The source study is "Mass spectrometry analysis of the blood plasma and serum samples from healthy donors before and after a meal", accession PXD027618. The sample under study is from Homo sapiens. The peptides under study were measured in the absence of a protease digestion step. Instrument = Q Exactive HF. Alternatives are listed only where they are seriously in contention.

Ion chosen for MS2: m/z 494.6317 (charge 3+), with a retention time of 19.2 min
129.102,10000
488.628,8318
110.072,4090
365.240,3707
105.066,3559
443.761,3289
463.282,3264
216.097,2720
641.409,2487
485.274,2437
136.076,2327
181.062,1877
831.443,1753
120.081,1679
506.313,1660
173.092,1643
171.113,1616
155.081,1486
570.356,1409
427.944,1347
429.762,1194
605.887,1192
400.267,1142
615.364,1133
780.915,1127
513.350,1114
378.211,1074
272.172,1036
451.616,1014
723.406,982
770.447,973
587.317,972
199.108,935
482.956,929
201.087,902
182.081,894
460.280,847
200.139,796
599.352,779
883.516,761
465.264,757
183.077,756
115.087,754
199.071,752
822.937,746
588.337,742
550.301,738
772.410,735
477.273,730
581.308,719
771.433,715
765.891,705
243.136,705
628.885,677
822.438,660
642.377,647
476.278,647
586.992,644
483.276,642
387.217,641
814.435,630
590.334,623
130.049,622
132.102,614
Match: EAAAKKLEQLKPR (confidence 99%)
Mods: none
Annotation: 173.092 a2, 183.077 b2-H2O, 201.087 b2, 272.172 y2, 400.267 y3, 451.616 y12^3, 485.274 b9^2, 488.628 parent-H2O^3, 506.313 y8^2, 513.350 y4, 599.352 b6, 605.887 y10^2, 641.409 y5, 770.447 y6